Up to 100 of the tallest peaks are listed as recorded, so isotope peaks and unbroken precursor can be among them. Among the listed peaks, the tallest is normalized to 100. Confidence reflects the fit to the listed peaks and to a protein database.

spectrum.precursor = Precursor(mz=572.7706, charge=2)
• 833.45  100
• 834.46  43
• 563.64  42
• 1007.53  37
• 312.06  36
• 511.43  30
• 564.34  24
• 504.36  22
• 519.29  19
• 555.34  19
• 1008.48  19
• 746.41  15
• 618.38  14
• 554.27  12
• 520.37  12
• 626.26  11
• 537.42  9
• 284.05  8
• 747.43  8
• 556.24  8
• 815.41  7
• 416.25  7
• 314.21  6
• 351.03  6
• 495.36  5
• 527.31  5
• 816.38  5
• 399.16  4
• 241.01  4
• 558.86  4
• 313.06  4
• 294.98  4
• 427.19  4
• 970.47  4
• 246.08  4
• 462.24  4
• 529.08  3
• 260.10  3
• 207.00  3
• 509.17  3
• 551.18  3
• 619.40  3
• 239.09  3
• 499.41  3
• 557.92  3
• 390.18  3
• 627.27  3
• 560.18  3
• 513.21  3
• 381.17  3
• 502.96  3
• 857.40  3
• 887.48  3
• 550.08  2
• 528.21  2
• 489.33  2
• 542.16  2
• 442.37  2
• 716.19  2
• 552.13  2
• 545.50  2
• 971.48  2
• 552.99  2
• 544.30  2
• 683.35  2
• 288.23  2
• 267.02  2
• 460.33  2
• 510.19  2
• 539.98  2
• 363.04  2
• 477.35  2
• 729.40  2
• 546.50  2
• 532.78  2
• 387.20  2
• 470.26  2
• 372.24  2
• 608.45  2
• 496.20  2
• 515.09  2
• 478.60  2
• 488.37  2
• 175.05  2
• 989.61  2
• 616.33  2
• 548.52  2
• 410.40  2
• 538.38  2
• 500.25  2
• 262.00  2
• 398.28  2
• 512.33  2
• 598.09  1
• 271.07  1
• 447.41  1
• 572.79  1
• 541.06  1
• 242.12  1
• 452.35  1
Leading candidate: HC[Propionamide]SQVGC[Propionamide]LR
How sure: 99%
Next best: none
Modified residues: propionamide on C2 and propionamide on C7 | Chemical formula: C45H77N17O14S2 | Calculated mass: 1143.5277 Da | Residues the ladder does not order: none
Annotation:
m/z 833.45: y7
m/z 834.46: y7 M+1
m/z 563.64: precursor-H2O(2+)
m/z 1007.53: y8
m/z 312.06: b2
m/z 504.36: y8(2+)
m/z 519.29: y4
m/z 1008.48: y8 M+1
m/z 746.41: y6
m/z 618.38: y5
m/z 626.26: b5
m/z 284.05: a2
m/z 747.43: y6 M+1
m/z 815.41: y7-H2O
m/z 527.31: b4
m/z 399.16: b3
m/z 970.47: b8
m/z 462.24: y3
m/z 509.17: b4-H2O
m/z 619.40: y5 M+1
m/z 627.27: b5 M+1
m/z 381.17: b3-H2O
m/z 857.40: b7
m/z 971.48: b8 M+1
m/z 683.35: b6
m/z 288.23: y2

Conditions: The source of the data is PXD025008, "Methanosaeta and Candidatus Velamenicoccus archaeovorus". Metaproteomics of a methanogenic limonene-degrading enrichment culture containing Methanosaeta and the Omnitrophica (OP3) epibiont Candidatus Velamenicoccus archaeovorus, to study its predatory metabolism. Two replicate cultures were split by differential centrifugation into three cell fractions (10kS cells, 100S aggregates, 100S cells), each separated by SDS-PAGE into 10 gel slices. Peptides were produced with trypsin as the protease. Fragmentation by CID; spectra measured on LTQ Orbitrap Velos. Expect fragment mass errors of up to 0.5 m/z.